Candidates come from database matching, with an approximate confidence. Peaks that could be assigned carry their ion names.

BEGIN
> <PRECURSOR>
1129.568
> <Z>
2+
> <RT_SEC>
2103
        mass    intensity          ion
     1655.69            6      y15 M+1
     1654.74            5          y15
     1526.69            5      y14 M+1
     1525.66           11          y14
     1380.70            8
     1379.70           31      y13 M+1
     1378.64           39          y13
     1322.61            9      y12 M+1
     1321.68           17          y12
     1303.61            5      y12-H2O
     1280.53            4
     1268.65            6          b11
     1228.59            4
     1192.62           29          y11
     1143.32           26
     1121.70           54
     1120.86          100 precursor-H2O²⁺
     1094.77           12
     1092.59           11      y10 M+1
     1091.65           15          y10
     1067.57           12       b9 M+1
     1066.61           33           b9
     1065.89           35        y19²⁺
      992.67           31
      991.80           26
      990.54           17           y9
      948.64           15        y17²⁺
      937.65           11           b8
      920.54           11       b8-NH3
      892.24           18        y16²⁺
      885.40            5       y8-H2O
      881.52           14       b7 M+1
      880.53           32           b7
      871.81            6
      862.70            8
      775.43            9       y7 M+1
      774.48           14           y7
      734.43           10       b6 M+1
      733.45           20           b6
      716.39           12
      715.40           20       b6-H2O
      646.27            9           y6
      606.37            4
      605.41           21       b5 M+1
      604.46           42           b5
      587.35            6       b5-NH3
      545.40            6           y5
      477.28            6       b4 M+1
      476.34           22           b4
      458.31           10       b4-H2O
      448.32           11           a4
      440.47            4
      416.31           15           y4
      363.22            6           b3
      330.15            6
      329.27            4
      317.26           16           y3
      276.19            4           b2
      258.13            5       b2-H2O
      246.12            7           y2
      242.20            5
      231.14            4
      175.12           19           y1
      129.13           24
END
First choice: KFSLKEFGETTSEQTEVAAR
Certainty: 99%
Theoretical neutral mass: 2257.1226 Da; Matched intensity: 76%; Cleavages seen: 18 of 19; Organism: Mus musculus; Neutral mass: 2257.121 Da

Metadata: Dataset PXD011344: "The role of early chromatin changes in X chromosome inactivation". Sampled organism(s): Mus musculus. Recorded for this sample: strain: TX1072 female embryonic stem cell line or derived clone; material: embryonic stem cell nuclear extract; extract: anti-FLAG immunoprecipitation, on-bead digest. Proteolytic enzyme: trypsin. Measured on Orbitrap Fusion (HCD). Fragments were measured at unit resolution, so match them within 0.5 m/z.